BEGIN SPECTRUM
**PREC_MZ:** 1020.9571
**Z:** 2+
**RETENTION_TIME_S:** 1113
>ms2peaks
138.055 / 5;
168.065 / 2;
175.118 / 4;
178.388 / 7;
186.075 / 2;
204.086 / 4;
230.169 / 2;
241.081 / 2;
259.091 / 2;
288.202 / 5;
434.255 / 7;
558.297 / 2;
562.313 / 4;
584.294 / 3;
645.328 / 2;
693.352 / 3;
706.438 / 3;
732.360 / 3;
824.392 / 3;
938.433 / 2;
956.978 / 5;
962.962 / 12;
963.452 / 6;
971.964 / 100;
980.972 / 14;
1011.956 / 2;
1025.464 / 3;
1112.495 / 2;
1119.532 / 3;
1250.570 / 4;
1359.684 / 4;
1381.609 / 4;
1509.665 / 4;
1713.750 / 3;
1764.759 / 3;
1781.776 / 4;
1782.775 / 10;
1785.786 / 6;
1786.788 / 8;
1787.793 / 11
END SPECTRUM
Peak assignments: {"175.12": "y(1)", "288.20": "y(2)", "434.26": "b(1)", "562.31": "b(2)", "693.35": "b(3)", "824.39": "b(4)", "938.43": "b(5)", "1025.46": "b(6)", "1112.50": "b(7)", "558.30": "y(6)-98", "645.33": "y(7)-98", "732.36": "y(8)-98", "1119.53": "y(12)-98", "1250.57": "y(13)-98", "1381.61": "y(14)-98", "1509.67": "y(15)-98", "971.96": "precursor-98^2+"}
Peptide candidates:
- (+304.21)-EQMMNSSVSSGSGS(+79.97)LR: 45%
- (+304.21)-EQMMNSSVSSGS(+79.97)GSLR: 40%
- (+304.21)-EQMMNSSVSS(+79.97)GSGSLR: 10%
The peaks do not settle the modification site.
Measured neutral mass: 2039.900 Da

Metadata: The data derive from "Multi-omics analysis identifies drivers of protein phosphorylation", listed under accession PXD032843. Sample organism: Mus musculus. Sample conditions: strain: Collaborative Cross strains (mixed in multiplex); material: kidney; treatment: fasted 6 hours; extract: Fe-NTA phosphopeptide enrichment; multiplexed samples: male and female mice of 58 Collaborative Cross strains plus pooled reference. The protease used was trypsin. Fragment ions were generated by HCD.